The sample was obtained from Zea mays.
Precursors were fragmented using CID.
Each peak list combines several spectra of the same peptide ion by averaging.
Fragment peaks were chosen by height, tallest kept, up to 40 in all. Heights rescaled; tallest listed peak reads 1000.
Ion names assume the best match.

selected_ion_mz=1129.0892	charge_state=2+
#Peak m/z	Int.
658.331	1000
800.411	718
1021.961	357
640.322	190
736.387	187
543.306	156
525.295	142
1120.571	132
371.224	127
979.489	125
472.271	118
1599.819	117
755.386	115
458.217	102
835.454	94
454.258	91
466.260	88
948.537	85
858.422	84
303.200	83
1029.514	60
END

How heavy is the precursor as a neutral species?
That works out to 2256.164 Da: (m/z − 1.00728) × 2.

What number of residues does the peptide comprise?
Residue count: 23.

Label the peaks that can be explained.
y3 +GVK	303.200
y4 +Y	466.260
y7 +QAA	736.387
y8 +V	835.454
y9 +L	948.537
y16	1599.819
y16++	800.411
y20++	979.489
b4	371.224
b5 +T	472.271
b6 +A	543.306
b7 +D	658.331
b8 +P	755.386
b5-H2O	454.258
b6-H2O	525.295
b7-H2O	640.322
prec-NH3++	1120.571

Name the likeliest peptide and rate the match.
VTVATADPPGDDGLLVQAAYGVK
Confidence: 99%

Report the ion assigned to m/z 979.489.
The signal at m/z 979.489 is annotated y20++: the last 20 residues (ATADPPGDDGLLVQAAYGVK), charge 2+.

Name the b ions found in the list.
b4, b5, b6, b7 and b8.

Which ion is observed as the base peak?
The peak at m/z 658.331 is the ion b7, which here means the first 7 residues (VTVATAD), charge 1+.

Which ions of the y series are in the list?
y3, y4, y7, y8, y9, y16 and y20.